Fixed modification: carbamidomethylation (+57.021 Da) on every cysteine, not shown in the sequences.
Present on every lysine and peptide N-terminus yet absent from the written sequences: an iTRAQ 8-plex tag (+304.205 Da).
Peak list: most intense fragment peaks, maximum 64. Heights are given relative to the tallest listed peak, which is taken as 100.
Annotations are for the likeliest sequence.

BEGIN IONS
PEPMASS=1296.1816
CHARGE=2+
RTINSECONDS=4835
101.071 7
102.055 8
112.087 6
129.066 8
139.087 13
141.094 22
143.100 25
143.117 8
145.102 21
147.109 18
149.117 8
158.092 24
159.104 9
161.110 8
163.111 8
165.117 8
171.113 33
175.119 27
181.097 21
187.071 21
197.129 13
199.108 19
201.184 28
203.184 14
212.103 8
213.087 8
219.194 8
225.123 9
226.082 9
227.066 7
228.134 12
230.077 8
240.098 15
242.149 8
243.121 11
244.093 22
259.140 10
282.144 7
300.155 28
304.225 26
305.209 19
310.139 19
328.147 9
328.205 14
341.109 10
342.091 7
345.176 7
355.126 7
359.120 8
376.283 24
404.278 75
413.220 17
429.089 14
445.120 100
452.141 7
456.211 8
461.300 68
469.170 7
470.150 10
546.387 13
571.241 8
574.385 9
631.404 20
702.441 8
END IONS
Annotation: 175.119 is y1 +R, 404.278 is b1 +V, 461.300 is b2 +G, 574.385 is b3 +I, 631.404 is b4 +G, 702.441 is b5 +A, 158.092 is y1-NH3, 259.140 is y2-NH3, 376.283 is a1, 546.387 is a3, 228.134 is int. GIG, 242.149 is int. IGA, 282.144 is int. EIG-H2O, 300.155 is int. EIG, 310.139 is int. PTE-H2O, 328.147 is int. PTE, 341.109 is int. DNE-H2O, 359.120 is int. DNE, 456.211 is int. PTEQ, 101.071 is imm. Q, 102.055 is imm. E, 112.087 is imm. R-NH3, 305.209 is cleaved tag
Rank 1: VGIGAFPTEQDNEIGELLQTR
ID confidence: 0.90
Matched intensity: 40%
Bond coverage: 6 of 20
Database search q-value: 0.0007
Protein match: Adenylosuccinate synthetase isozyme 2 (Adss2, A6JGD7)
Residues: 304-324
Observed mass: 2590.349 Da

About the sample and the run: The sample comes from Rattus rattus. Proteins were cut into peptides with trypsin. Acquired on LTQ Orbitrap Velos with HCD.